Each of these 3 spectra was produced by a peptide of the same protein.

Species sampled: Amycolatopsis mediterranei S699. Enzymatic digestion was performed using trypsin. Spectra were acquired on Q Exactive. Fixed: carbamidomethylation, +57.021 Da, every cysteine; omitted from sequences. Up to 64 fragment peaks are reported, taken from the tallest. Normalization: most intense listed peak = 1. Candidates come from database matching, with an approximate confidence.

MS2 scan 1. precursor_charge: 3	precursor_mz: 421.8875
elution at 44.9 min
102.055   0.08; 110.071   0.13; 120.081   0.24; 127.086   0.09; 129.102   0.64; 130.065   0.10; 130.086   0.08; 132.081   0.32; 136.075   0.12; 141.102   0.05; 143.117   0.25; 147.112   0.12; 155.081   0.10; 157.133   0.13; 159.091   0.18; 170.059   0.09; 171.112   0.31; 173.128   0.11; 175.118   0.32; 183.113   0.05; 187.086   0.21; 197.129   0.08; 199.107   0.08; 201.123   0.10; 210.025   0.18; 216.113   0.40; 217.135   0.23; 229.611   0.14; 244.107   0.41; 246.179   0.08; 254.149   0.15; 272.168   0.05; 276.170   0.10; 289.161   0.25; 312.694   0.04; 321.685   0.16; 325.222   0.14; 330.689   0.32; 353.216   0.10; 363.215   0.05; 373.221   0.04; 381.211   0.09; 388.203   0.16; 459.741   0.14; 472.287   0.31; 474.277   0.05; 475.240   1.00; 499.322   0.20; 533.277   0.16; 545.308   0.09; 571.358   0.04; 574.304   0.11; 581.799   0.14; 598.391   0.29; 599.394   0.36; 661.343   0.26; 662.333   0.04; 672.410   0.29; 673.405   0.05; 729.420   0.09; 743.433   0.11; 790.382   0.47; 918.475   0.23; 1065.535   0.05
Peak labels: imm(E) 102.055, imm(F) 120.081, imm(W) 159.091, a2 171.112, y1 175.118, b2 199.107, y3-17^2 229.611, y2 289.161, internal PFK 373.221, y9^3 388.203, y7^2 459.741, y3 475.240, y8^2 533.277, y4 574.304, y9^2 581.799, y5 661.343, y6 790.382, y7 918.475, y8 1065.535
Peptide matches:
1. TPFKESVWNR [99%]

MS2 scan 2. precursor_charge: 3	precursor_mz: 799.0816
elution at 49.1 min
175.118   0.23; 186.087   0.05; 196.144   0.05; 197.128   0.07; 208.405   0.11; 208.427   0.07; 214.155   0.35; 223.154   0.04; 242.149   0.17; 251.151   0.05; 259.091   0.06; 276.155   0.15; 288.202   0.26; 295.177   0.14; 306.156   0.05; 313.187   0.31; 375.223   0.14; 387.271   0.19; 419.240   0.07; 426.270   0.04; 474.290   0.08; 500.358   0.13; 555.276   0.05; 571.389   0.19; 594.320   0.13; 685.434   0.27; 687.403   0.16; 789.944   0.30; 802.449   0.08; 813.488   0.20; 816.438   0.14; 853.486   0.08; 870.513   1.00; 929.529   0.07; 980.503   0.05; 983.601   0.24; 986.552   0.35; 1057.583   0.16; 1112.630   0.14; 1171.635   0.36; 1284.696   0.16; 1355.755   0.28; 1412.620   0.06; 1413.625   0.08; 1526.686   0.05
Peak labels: y1 175.118, internal GQ 186.087, internal HL-28 223.154, internal HL 251.151, internal EE 259.091, y2 288.202, b3 306.156, y3 387.271, b4 419.240, y4 500.358, y5 571.389, y6 685.434, y7 813.488, y8-17 853.486, y8 870.513, y18-17^2 980.503, y9 983.601, y10 1112.630, b13 1412.620, b13 iso1 1413.625
Peptide matches:
1. APHLPFDSTSTEELGQNALVIR [99%]
Apparently also in the isolation window: QIAINAGLEGGVVVEK [z=2] - b2 242.149, y2 276.155, b3 313.187, y3 375.223, b4 426.270, y4 474.290, y7 687.403, y9 929.529, y10 986.552, y11 1057.583, y12 1171.635, y14 1355.755

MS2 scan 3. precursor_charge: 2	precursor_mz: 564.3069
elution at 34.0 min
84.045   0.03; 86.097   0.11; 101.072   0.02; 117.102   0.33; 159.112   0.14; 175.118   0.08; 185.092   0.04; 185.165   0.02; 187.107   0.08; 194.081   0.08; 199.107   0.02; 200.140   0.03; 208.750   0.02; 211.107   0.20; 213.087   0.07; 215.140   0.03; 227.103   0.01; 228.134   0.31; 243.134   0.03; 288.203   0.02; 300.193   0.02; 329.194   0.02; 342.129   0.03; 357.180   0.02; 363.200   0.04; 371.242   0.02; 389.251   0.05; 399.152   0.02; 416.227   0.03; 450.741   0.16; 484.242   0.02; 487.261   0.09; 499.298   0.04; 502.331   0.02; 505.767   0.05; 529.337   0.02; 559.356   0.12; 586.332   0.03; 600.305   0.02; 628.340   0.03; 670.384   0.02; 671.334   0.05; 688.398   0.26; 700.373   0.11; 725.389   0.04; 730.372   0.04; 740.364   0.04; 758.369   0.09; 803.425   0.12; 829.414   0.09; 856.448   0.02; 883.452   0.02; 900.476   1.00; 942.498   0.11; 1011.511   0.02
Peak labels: imm(E-18) 84.045, imm(L/I) 86.097, imm(Q) 101.072, y1 175.118, internal PD-28 185.092, a2 200.140, b2-17 211.107, internal PD 213.087, internal IT 215.140, b2 228.134, y2 288.203, internal PDE 342.129, y3-18 371.242, y3 389.251, internal PDEG 399.152, y8^2 450.741, y4 502.331, y9-18^2 505.767, y5 559.356, y6-18 670.384, y6 688.398, y7 803.425, y8-17 883.452, y8 900.476, y9-17 1011.511
Peptide matches:
1. VQPDEGITLR [99%]

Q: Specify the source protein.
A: Glucose-6-phosphate 1-dehydrogenase (zwf, A0A9R0U899).

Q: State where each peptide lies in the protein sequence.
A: TPFKESVWNR (84-93), APHLPFDSTSTEELGQNALVIR (375-396), VQPDEGITLR (397-406).

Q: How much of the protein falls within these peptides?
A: 42 out of 507 residues (8%).